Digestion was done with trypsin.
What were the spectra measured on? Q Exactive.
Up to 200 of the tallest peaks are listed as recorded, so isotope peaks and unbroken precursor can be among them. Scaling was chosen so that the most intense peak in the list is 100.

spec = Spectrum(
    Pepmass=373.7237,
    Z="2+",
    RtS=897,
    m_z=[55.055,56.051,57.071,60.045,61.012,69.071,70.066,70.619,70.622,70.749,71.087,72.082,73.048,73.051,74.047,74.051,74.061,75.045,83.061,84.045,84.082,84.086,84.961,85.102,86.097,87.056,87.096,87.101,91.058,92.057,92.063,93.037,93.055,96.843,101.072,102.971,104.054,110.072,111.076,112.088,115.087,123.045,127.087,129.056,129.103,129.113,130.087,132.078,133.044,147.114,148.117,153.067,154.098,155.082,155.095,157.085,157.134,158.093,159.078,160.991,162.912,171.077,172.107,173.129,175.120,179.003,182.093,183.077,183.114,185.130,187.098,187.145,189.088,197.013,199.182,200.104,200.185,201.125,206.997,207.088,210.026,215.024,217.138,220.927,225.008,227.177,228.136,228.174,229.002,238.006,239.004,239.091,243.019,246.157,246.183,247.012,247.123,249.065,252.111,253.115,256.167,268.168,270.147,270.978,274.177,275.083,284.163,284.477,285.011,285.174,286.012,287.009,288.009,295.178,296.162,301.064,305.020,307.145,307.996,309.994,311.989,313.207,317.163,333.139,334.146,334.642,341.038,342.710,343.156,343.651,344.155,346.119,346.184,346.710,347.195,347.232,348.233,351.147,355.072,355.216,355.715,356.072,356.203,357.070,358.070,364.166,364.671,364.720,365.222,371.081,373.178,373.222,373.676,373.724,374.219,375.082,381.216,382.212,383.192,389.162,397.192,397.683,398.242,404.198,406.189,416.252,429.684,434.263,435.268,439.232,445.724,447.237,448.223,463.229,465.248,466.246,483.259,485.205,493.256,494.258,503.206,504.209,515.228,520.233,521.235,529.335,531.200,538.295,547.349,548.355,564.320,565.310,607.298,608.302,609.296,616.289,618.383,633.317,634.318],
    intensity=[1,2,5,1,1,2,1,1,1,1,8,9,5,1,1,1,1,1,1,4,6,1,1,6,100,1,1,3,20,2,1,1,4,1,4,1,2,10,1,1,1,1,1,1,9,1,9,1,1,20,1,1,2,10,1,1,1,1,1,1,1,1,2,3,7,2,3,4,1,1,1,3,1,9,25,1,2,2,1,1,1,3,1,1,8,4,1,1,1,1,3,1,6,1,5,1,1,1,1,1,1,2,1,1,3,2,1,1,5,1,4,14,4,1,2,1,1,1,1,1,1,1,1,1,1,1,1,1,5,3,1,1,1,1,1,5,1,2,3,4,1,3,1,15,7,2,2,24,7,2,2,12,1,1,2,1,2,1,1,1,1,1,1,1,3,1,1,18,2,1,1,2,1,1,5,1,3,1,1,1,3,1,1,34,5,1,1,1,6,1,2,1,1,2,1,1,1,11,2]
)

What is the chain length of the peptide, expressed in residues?
Peptide length = 7 residues.

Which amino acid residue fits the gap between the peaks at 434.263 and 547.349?
With a residue mass of 113.084, leucine or isoleucine (L/I) matches the gap of 113.086.

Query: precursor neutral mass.
From (m/z − 1.00728) × 2 we get 745.433 Da.

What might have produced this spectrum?
QALSTVK
Estimated probability: 99%

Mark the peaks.
m/z 147.114: y(1)
m/z 246.183: y(2)
m/z 347.232: y(3)
m/z 434.263: y(4)
m/z 547.349: y(5)
m/z 274.177: y(5)++
m/z 618.383: y(6)
m/z 200.104: b(2)
m/z 129.103: y(1)-H2O
m/z 130.087: y(1)-NH3
m/z 416.252: y(4)-H2O
m/z 529.335: y(5)-H2O
m/z 182.093: b(2)-H2O
m/z 183.077: b(2)-NH3
m/z 295.178: b(3)-H2O
m/z 296.162: b(3)-NH3
m/z 382.212: b(4)-H2O
m/z 383.192: b(4)-NH3
m/z 483.259: b(5)-H2O
m/z 101.072: a(1)
m/z 172.107: a(2)
m/z 364.720: precursor-H2O++
m/z 373.724: precursor++
m/z 157.134: AL-CO internal
m/z 171.077: ST-H2O internal
m/z 173.129: LS-CO internal
m/z 183.114: LS-H2O internal
m/z 185.130: AL internal
m/z 189.088: ST internal
m/z 201.125: LS internal
m/z 60.045: imm(S)
m/z 72.082: imm(V)
m/z 74.061: imm(T)
m/z 84.045: imm(Q-NH3)
m/z 84.082: imm(K-NH3)
m/z 86.097: imm(L/I)
m/z 87.101: imm(L/I) 13C
m/z 148.117: y(1) 13C
m/z 348.233: y(3) 13C
m/z 365.222: precursor-H2O++ 13C
m/z 435.268: y(4) 13C
m/z 548.355: y(5) 13C

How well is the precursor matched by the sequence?
The calculated m/z equals 373.7240; accordingly, the error equals -0.7 ppm.

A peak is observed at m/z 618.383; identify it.
For m/z 618.383, the assignment is y(6): the last 6 residues (ALSTVK), charge 1+.

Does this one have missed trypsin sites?
Missed sites: 0.